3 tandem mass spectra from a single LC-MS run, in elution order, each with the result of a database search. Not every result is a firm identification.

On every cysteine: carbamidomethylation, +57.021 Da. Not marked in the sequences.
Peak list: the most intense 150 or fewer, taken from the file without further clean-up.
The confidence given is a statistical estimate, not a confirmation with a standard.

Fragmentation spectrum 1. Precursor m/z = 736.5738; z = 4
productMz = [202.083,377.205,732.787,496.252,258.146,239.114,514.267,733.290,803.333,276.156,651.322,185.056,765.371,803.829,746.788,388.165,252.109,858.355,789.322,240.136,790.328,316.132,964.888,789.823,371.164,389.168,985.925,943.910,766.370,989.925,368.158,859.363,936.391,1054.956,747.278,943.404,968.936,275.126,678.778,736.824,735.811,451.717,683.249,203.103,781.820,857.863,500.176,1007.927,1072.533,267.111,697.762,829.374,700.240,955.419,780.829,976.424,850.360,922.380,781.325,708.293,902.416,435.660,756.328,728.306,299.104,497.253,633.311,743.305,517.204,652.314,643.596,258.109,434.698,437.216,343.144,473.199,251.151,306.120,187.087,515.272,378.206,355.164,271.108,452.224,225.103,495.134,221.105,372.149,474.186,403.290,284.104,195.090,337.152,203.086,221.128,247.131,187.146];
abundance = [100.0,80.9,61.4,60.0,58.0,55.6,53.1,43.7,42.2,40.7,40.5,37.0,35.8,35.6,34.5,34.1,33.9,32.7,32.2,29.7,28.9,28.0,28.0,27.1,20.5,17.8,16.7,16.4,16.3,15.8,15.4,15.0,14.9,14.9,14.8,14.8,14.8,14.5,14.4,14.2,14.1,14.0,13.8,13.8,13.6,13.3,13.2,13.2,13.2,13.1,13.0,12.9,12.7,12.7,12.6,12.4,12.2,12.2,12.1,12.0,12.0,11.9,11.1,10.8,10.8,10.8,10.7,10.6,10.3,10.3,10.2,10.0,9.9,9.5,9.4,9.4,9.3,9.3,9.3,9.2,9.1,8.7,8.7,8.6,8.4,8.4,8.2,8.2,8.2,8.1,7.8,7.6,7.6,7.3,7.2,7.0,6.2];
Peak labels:
* 276.156 = y2+ +EK
* 377.205 = y3+ +T
* 514.267 = y4+ +H
* 651.322 = y5+ +H
* 765.371 = y6+ +N
* 902.416 = y7+ +H
* 451.717 = y7++
* 1072.533 = y9+ +GL
* 968.936 = y16++
* 202.083 = b2+ +SN
* 388.165 = b3+ +W
* 517.204 = b4+ +E
* 936.391 = b16++
* 964.888 = b17++ +G
* 258.146 = y2-H2O+
* 496.252 = y4-H2O+
* 633.311 = y5-H2O+
* 829.374 = y14-H2O++
* 185.056 = b2-NH3+
* 500.176 = b4-NH3+
* 221.105 = internal-HT-H2O
* 239.114 = internal-HT
* 247.131 = internal-HH-CO
* 251.151 = internal-LH
* 252.109 = internal-HN
* 258.109 = internal-EAG
* 275.126 = internal-HH
* 316.132 = internal-WE
* 368.158 = internal-HTE
* 389.168 = internal-HNH
* 203.086 = b2+ iso1
* 378.206 = y3+ iso1
* 497.253 = y4-H2O+ iso1
* 515.272 = y4+ iso1
* 766.370 = y6+ iso1
Plausible peptides:
1. SNWEAGNTFTCSVLHEGLHNHHTEK plus a potassium ion in place of a proton (+37.956 Da), site not determined | 90%

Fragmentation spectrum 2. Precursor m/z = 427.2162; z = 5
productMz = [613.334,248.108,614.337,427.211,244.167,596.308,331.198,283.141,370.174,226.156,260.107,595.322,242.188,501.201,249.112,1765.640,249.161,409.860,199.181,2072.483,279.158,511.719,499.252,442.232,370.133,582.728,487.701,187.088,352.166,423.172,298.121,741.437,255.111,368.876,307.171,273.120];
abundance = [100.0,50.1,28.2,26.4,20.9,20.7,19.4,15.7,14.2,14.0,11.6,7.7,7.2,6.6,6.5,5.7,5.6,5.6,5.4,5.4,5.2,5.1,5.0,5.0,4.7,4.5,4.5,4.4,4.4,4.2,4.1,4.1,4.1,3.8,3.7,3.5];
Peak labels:
* 244.167 = y2+ +PK
* 613.334 = y6+
* 307.171 = y6++
* 226.156 = b2+ +KP
* 499.252 = b9++
* 595.322 = y6-H2O+
* 596.308 = y6-NH3+
* 370.174 = internal-TPGN
* 614.337 = y6+ iso1
Plausible peptides:
1. KPRCGVPDSGGFM(+15.99)LTPGNPK selected as M+1 | 55%

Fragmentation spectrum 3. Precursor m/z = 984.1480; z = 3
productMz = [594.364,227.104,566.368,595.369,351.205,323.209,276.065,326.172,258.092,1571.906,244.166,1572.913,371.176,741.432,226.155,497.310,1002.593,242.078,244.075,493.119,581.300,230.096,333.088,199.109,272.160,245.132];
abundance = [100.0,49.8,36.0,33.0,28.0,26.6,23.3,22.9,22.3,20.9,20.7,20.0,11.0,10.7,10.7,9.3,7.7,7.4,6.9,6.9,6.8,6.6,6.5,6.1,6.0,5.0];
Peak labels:
* 244.166 = y2+ +PK
* 497.310 = y4+ +PK(+27.99)
* 594.364 = y5+ +P
* 741.432 = y6+ +F
* 276.065 = b2+ +DC
* 333.088 = b3+ +G
* 493.119 = b4+ +C
* 226.155 = y2-H2O+
* 326.172 = internal-VPE
* 351.205 = internal-PPK(+27.99)
* 371.176 = internal-PCI
* 595.369 = y5+ iso1
Plausible peptides:
1. DCGCKPCICTVPEVSSVFIFPPK(+27.99)PK | 15%
2. DCGCKPCICT(+27.99)VPEVSSVFIFPPKPK | 10%
3. DCGCK(+27.99)PCICTVPEVSSVFIFPPKPK | 5%
The peaks do not settle the modification site.

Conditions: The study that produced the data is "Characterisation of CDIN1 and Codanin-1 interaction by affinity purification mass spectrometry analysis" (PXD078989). Source organism: Homo sapiens. The study asks which proteins interact with endogenous CDIN1, a protein mutated in congenital dyserythropoietic anaemia type I, in an erythroid cell line. It also characterises the CDIN1–Codanin-1 complex as an RNA nuclease. Affinity purification mass spectrometry used HUDEP-2 cells with endogenously 3xFLAG-tagged CDIN1, compared against untagged wild-type cells. Conditions of this sample: strain: HUDEP-2. Digested with trypsin. The fragmentation method was HCD, and the measurements were made on Q Exactive.